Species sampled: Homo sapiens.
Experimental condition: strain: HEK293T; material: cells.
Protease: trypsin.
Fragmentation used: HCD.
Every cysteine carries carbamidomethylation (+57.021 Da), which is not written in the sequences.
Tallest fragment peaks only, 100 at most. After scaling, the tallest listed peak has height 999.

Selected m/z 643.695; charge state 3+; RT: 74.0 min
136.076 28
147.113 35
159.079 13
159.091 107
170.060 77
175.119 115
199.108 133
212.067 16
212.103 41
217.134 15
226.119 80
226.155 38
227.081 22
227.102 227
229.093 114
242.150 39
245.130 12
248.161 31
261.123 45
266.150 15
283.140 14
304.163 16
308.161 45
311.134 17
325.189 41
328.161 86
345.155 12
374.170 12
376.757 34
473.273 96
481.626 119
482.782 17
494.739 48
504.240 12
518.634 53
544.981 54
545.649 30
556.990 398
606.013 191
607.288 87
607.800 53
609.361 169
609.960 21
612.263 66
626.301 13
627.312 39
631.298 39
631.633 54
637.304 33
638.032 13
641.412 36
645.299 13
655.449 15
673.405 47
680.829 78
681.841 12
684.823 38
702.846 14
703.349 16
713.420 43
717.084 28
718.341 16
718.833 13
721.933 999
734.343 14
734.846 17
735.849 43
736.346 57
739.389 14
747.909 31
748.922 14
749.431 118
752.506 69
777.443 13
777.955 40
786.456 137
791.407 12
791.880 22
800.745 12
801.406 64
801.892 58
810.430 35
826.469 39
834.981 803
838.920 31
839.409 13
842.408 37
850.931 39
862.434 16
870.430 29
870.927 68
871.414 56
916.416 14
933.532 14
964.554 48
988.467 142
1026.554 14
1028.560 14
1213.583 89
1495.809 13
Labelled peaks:
* 175.12 = y1 +R
* 641.41 = y5
* 964.55 = y8 +PPE
* 482.78 = y8++
* 609.36 = y10++ +PR
* 673.41 = y11++ +K
* 721.93 = y12++ +P
* 786.46 = y13++ +E
* 834.98 = y14++ +P
* 556.99 = y14+++
* 606.01 = y15+++ +F
* 261.12 = b2 +(+42.01)-AF
* 713.42 = y12-NH3++
* 777.44 = y13-H2O++
* 826.47 = y14-NH3++
* 791.41 = b7-H2O
* 374.17 = int. FPE
Candidate peptides: {"(+42.01)-AFPEPKPRPPELPQKR": 0.99}
Monoisotopic mass: 1928.0632 Da
Organism: Homo sapiens
Stretches of unproven order: P7-R8, P9-E11, L12-K15
Likely also present: NNVLQFPQPGSKDAEER, charge 3, m/z 643.66; its peaks: b2 229.09, y2 304.16, b3 328.16, y4 504.24, y9 988.47, y11 1213.58